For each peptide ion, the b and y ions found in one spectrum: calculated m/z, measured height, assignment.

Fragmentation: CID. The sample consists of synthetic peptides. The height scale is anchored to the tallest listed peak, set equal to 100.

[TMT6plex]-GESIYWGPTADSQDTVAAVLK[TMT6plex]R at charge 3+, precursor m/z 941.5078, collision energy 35
408.287	5	y5^2+
416.234	13	b2
443.805	8	y6^2+
493.340	5	y7^2+
503.266	13	b3
532.377	5	y2
543.863	63	y8^2+
616.350	45	b4
645.461	13	y3
665.406	8	y10^2+
708.922	100	y11^2+
744.529	11	y4
766.436	24	y12^2+
779.414	79	b5
801.954	16	y13^2+
815.566	18	y5
852.478	11	y14^2+
886.604	47	y6
901.004	58	y15^2+
929.515	32	y16^2+
965.493	47	b6
985.672	21	y7
1022.514	76	b7
1086.720	18	y8
1104.087	47	y18^2+
1119.567	3	b8
1160.629	16	y19^2+
1201.747	16	y9
1204.145	21	y20^2+
1220.615	8	b9
1268.666	5	y21^2+
1291.652	16	b10
1324.702	53	b21^2+
1329.805	5	y10
1406.679	45	b11
1416.837	11	y11
1493.711	5	b12
1531.864	5	y12
1602.901	5	y13
1736.797	18	b14
1801.002	3	y15

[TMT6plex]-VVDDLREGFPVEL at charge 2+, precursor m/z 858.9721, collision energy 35
329.239	14	b1
428.307	13	b2
457.266	6	y4
464.277	3	b6^2+
473.753	1	y8^2+
528.798	2	b7^2+
530.295	1	y9^2+
543.334	37	b3
557.309	4	b8^2+
587.809	4	y10^2+
604.334	3	y5
630.843	12	b9^2+
658.361	99	b4
679.369	14	b10^2+
694.856	2	y12^2+
728.904	31	b11^2+
771.445	8	b5
790.398	2	y7
793.425	69	b12^2+
927.546	3	b6
946.499	11	y8
1056.589	3	b7
1059.583	100	y9
1113.610	2	b8
1174.610	27	y10
1260.679	11	b9
1289.637	6	y11
1388.706	14	y12
1456.800	1	b11

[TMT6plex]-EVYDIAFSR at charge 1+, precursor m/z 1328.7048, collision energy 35
458.281	7	b2
480.257	4	y4
593.341	100	y5
621.345	8	b3
708.367	6	y6
736.371	78	b4
849.456	38	b5
871.431	3	y7
920.493	48	b6
970.499	56	y8
1067.561	36	b7
1154.593	34	b8

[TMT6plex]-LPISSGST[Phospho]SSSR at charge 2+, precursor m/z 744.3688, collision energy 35
262.151	4	y2
343.254	90	b1
349.183	14	y3
352.634	1	y6^2+
424.661	1	y8^2+
436.215	72	y4
440.307	2	b2
468.177	1	y9^2+
524.719	6	y10^2+
553.391	22	b3
573.245	6	y11^2+
617.229	10	y5
640.423	16	b4
704.261	100	y6
727.455	32	b5
761.283	7	y7
784.477	10	b6
848.315	10	y8
871.509	10	b7
935.347	11	y9
1048.431	32	y10
1052.523	4	b8
1139.555	3	b9
1145.483	75	y11
1313.619	7	b11

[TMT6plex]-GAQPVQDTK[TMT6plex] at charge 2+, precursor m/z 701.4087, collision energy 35
287.192	6	b1
358.229	15	b2
376.276	15	y1
458.769	17	y6^2+
477.323	96	y2
486.287	56	b3
558.317	2	y8^2+
583.340	5	b4
592.350	4	y3
682.409	21	b5
720.409	7	y4
810.467	7	b6
819.477	3	y5
916.530	73	y6
925.494	100	b7
1026.542	5	b8
1044.589	12	y7
1115.626	6	y8

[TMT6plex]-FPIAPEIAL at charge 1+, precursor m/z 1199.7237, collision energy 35
377.239	14	b1
474.291	6	b2
542.318	16	y5
587.375	37	b3
613.356	7	y6
658.413	100	b4
755.465	1	b5
823.492	43	y8
884.508	36	b6
997.592	71	b7
1068.629	79	b8

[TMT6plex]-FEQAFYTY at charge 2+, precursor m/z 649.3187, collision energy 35
283.129	52	y2
446.192	28	y3
593.261	17	y4
634.340	3	b3
705.377	17	b4
852.445	72	b5
1015.509	100	b6
1116.556	10	b7

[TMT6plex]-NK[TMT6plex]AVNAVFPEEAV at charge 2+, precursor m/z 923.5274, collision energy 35
344.213	1	b1
528.832	27	b6^2+
544.261	35	y5
578.366	54	b7^2+
651.900	85	b8^2+
691.330	31	y6
700.427	4	b9^2+
701.471	4	b2
764.948	34	b10^2+
772.508	6	b3
790.398	1	y7
829.469	74	b11^2+
861.435	1	y8
864.988	73	b12^2+
871.577	12	b4
975.478	2	y9
985.620	7	b5
1056.657	13	b6
1155.725	61	b7
1302.793	100	b8
1528.889	1	b10

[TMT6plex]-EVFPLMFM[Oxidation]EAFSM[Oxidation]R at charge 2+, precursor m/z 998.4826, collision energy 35
359.213	35	b1
409.186	1	y3
458.281	60	b2
525.723	1	y8^2+
556.255	3	y4
605.350	100	b3
627.292	12	y5
696.311	3	y11^2+
702.402	24	b4
756.334	4	y6
769.846	2	y12^2+
815.486	15	b5
819.380	1	y13^2+
903.370	4	y7
946.527	24	b6
1050.438	10	y8
1093.595	16	b7
1181.479	8	y9
1240.631	5	b8
1294.563	6	y10
1369.673	14	b9
1391.616	51	y11
1440.710	5	b10
1538.684	18	y12
1587.779	5	b11
1637.752	8	y13
1674.811	2	b12
1821.846	3	b13

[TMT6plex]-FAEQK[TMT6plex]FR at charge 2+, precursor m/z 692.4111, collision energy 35
322.187	7	y2
377.239	45	b1
404.256	21	y4^2+
448.276	31	b2
504.295	10	y6^2+
531.821	34	b5^2+
577.318	100	b3
605.355	66	b6^2+
679.445	14	y3
705.377	14	b4
807.504	86	y4
936.546	31	y5
1007.584	72	y6
1062.635	17	b5
1209.703	55	b6

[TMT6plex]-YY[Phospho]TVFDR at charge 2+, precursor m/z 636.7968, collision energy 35
290.146	12	y2
393.234	7	b1
437.214	20	y3
536.283	4	y4
737.311	10	b3
836.379	34	b4
880.360	9	y6
983.448	34	b5
1098.475	100	b6